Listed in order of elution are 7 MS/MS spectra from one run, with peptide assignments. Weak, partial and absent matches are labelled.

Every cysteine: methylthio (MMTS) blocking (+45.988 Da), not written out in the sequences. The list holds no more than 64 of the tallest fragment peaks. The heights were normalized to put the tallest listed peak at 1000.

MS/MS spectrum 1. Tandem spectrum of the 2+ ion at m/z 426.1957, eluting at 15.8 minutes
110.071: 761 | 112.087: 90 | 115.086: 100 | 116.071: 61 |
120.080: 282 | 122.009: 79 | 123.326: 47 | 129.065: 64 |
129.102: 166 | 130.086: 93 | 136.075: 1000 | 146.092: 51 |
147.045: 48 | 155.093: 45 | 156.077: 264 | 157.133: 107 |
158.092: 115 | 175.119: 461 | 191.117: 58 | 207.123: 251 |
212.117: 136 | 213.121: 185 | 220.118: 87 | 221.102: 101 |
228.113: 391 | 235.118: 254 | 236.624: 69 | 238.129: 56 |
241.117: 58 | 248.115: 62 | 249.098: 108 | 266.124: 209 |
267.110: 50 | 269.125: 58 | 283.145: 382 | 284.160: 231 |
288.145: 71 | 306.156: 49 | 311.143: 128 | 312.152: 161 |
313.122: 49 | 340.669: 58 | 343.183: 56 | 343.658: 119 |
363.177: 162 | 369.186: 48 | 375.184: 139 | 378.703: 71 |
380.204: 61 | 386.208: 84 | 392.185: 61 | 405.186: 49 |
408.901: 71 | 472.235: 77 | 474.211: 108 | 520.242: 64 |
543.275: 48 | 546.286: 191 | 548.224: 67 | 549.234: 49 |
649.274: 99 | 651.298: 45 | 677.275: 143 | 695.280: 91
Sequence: none found

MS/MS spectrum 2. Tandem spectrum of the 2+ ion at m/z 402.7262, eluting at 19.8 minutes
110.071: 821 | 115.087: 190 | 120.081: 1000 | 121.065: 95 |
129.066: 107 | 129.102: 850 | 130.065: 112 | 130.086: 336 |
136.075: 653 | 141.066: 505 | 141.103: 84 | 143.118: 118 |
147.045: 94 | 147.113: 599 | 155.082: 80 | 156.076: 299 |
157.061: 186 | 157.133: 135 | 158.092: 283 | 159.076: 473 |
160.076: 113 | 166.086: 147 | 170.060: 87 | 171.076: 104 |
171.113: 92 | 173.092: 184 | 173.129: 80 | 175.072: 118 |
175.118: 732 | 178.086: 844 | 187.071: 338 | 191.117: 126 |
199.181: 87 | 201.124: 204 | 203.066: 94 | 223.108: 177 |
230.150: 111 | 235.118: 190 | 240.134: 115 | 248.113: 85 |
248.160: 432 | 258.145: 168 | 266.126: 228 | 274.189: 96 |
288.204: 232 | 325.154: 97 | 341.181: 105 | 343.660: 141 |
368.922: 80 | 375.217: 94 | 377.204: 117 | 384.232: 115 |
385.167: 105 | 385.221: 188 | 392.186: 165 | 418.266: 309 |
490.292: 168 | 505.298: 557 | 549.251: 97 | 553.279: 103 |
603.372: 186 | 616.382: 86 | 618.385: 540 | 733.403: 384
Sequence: ADLSGITK (95%)
Fragment matches: y1-18 (129.102), y1-17 (130.086), y1 (147.113), a2 (159.076), b2 (187.071), y4-17^2 (201.124), y2-18 (230.150), int. LSG-18 (240.134), y2 (248.160), int. LSG (258.145), y4 (418.266), y5 (505.298), y6 (618.385), y7 (733.403)

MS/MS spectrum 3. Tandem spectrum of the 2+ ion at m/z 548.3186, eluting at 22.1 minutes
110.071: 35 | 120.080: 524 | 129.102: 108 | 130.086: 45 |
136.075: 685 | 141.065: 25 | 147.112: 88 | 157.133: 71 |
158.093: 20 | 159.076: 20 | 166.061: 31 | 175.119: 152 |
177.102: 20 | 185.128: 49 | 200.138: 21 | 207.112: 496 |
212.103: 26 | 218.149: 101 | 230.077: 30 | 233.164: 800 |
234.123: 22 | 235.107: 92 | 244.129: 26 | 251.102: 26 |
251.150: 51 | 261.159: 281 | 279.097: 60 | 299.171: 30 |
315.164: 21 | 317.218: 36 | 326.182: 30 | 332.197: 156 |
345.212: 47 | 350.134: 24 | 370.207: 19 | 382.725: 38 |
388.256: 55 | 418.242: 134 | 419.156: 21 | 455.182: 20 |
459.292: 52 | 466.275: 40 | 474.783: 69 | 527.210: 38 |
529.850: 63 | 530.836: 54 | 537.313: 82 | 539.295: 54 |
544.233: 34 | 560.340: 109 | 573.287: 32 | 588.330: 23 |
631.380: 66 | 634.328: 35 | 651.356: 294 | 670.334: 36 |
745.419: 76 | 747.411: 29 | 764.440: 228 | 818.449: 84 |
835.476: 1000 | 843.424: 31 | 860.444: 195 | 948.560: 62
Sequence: FIALNAYKR (99%)
Fragment matches: Imm-F (120.080), Imm-Y (136.075), int. IA-28 (157.133), y1-17 (158.093), y1 (175.119), int. IA (185.128), int. AY-28 (207.112), a2 (233.164), int. AY (235.107), b2 (261.159), int. ALN (299.171), y5^2 (326.182), b3 (332.197), int. ALNA (370.207), y6^2 (382.725), y7^2 (418.242), y3 (466.275), y8^2 (474.783), y4 (537.313), y5-17 (634.328), y5 (651.356), y6-17 (747.411), y6 (764.440), y7-17 (818.449), y7 (835.476), y8 (948.560)

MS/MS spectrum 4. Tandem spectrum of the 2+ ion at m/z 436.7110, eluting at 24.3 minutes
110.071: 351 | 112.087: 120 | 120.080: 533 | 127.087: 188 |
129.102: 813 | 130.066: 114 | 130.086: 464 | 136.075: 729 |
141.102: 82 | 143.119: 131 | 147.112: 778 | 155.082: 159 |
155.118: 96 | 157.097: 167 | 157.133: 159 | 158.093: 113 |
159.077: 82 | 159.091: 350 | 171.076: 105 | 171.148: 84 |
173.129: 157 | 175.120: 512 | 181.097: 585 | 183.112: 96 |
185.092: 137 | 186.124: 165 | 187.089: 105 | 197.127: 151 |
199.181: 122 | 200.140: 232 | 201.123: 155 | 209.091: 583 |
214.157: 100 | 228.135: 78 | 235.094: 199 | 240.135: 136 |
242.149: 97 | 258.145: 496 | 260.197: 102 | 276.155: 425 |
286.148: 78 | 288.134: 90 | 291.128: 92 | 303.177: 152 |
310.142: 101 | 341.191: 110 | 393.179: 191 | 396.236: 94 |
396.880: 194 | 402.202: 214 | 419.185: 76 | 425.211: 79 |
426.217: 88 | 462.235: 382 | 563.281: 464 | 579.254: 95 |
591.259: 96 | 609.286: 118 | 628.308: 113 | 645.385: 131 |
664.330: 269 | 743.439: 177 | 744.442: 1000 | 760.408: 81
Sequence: (-17.03)-QPTTWEK (85%)
Fragment matches: y1-18 (129.102), y1-17 (130.086), y1 (147.112), Imm-W (159.091), a2 (181.097), b2 (209.091), y2-18 (258.145), y2 (276.155), b3 (310.142), b4-18 (393.179), y3 (462.235), y4 (563.281), b5-18 (579.254), y5 (664.330)

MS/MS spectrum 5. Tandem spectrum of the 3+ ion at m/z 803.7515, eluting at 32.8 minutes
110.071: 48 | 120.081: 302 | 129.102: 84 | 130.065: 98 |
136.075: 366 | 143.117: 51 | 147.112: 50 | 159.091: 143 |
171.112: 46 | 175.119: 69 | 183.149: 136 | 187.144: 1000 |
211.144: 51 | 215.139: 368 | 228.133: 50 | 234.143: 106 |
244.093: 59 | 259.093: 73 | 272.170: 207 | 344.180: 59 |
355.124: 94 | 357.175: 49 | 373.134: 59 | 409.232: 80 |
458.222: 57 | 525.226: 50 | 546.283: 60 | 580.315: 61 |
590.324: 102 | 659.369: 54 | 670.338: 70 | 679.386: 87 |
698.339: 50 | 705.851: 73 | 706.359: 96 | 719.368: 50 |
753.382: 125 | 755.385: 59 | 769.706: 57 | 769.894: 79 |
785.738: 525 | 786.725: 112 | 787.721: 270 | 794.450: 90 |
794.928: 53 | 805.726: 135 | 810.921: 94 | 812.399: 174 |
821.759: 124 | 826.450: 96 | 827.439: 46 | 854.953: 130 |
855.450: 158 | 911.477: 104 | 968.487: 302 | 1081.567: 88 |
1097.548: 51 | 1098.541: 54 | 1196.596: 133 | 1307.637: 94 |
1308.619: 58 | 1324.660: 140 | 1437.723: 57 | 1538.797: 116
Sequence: not identified
Several fragments fit a peptide of similar m/z: TLEENLGITIQDIGVGKDFMSK, 3+, precursor 803.41. Ions: y1 (147.112), b2 (215.139), y2 (234.143), b3 (344.180), y7 (812.399), y9 (968.487), y10 (1081.567), y11 (1196.596), y12 (1324.660), y14 (1538.797)

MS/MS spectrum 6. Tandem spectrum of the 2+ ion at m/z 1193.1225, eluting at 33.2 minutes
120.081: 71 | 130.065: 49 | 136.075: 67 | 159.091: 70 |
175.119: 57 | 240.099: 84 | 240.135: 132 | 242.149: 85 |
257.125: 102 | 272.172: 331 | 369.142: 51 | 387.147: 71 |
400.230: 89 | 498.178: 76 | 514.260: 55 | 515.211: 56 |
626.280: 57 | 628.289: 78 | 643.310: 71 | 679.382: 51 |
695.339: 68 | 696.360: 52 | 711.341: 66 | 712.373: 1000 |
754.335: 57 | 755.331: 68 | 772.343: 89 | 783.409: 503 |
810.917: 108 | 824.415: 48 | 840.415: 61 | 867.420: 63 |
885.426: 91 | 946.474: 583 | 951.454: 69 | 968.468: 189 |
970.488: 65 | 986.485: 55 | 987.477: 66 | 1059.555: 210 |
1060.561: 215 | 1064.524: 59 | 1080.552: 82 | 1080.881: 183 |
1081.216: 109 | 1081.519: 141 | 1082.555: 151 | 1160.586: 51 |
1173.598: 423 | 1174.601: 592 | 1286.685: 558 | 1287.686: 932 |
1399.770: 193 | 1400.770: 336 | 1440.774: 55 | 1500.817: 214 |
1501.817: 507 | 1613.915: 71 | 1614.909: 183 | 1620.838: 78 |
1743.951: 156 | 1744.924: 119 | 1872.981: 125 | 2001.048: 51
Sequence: GSIQQEELTILNIYAPNTGAPR (99%)
Fragment matches: Imm-Y (136.075), y1 (175.119), b3-18 (240.135), int. IQ (242.149), int. QQ (257.125), y2 (272.172), y4 (400.230), b5 (514.260), int. QQEE (515.211), b6-17 (626.280), b6 (643.310), y7-17 (695.339), y7 (712.373), b7-18 (754.335), b7 (772.343), y8 (783.409), b8-18 (867.420), b8 (885.426), y9 (946.474), b9-18 (968.468), b9 (986.485), y10 (1059.555), y10+i (1060.561), y11 (1173.598), y11+i (1174.601), y12 (1286.685), y13 (1399.770), y14 (1500.817), y15 (1613.915)

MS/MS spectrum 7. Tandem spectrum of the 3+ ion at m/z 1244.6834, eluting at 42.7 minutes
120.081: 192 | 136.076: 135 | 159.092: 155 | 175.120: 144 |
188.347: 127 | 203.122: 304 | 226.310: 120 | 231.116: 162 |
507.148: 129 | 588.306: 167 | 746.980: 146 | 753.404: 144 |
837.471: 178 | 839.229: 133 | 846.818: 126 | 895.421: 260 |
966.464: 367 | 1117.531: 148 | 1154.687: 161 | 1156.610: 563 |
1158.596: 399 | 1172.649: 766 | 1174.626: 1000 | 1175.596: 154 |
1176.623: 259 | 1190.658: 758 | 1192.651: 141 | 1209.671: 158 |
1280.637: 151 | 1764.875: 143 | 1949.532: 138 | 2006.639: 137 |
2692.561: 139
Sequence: unknown

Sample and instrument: Sample species: Homo sapiens. Recombinant full-length ORF2p (expressed in Sf9 insect cells) cross-linked with BS3, digested, analysed by LC-MS/MS on an Orbitrap Exploris 480 for cross-link identification. The sample: material: purified full-length ORF2p protein; treatment: BS3 cross-linker. Protein cleavage by trypsin. Recorded with HCD fragmentation (instrument: Orbitrap Exploris 480).